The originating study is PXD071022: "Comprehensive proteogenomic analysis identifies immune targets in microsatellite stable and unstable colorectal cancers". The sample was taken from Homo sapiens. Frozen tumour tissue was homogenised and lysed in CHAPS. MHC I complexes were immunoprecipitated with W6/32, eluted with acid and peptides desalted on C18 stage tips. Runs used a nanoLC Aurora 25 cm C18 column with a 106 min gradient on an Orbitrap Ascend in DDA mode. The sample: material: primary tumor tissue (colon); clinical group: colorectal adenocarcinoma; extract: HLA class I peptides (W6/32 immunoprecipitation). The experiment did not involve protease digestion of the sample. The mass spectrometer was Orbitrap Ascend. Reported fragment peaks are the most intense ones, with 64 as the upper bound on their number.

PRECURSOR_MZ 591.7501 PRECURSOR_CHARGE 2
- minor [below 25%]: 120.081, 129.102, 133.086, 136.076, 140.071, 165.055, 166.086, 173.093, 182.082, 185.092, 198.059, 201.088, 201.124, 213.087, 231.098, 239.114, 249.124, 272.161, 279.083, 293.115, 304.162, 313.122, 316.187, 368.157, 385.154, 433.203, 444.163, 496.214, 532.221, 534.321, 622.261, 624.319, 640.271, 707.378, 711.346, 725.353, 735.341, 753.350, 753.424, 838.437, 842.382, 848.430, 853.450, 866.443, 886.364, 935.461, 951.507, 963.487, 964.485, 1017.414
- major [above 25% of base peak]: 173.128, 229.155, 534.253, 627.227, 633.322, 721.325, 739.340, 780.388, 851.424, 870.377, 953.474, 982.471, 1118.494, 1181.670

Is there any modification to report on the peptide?
Yes (oxidation on M9).

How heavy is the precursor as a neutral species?
1181.486 Da, where the mass equals 2 times (m/z − 1.00728).

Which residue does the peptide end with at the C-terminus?
Residue: phenylalanine (F).

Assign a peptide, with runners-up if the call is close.
THEQGSVMM(ox)F [very high]

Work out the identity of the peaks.
| m/z | ion |
|---|---|
| 870.377 | b8+ |
| 739.340 | b7+ |
| 721.325 | b7-H2O+ |
| 120.081 | immonium F |
| 313.122 | y2+ |
| 239.114 | b2+ |
| 640.271 | b6+ |
| 444.163 | y3+ |
| 1017.414 | b9+ |
| 166.086 | y1+ |
| 368.157 | b3+ |
| 249.124 | y2-CH4SO+ |
| 622.261 | b6-H2O+ |
| 496.214 | b4+ |
| 842.382 | a8+ |
| 711.346 | a7+ |
| 532.221 | y9-H2O++ |
Looks chimeric with: EAMAFVTEER [z=2] - b2+ 201.088, y2+ 304.162, y3+ 433.203, y4+ 534.253, y5+ 633.322, y6+ 780.388, y7+ 851.424, y8+ 982.471